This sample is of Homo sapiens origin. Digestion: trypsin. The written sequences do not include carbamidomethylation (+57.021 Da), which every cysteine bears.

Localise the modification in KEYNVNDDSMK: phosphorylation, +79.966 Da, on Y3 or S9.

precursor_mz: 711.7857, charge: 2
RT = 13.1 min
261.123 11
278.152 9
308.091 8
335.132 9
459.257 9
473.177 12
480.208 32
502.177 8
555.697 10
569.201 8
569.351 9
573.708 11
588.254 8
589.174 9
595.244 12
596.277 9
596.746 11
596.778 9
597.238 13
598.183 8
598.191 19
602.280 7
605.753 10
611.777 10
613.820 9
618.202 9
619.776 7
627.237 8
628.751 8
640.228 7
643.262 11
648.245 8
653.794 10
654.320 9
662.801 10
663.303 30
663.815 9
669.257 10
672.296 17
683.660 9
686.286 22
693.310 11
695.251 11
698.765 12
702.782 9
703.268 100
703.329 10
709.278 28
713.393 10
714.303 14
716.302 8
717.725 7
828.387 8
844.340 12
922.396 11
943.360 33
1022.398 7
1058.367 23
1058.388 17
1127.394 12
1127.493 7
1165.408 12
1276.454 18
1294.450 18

The site is Y3: KEY(ph)NVNDDSMK. Y3, not S9, is consistent with y4 at 480.208, y6 at 709.278 and b7 at 943.360.

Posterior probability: 99%
Peaks accounted for: 261.123 y2-NH3 | 278.152 y2 | 473.177 a3 | 480.208 y4 | 595.244 y5 | 598.191 b4-NH3 | 662.801 precursor-H3PO4++ | 702.782 precursor-H2O++ | 703.268 precursor-NH3++ | 709.278 y6 | 922.396 y8 | 943.360 b7 | 1058.388 b8 | 1127.394 b9-H2O | 1165.408 y9 | 1276.454 b10 | 1294.450 y10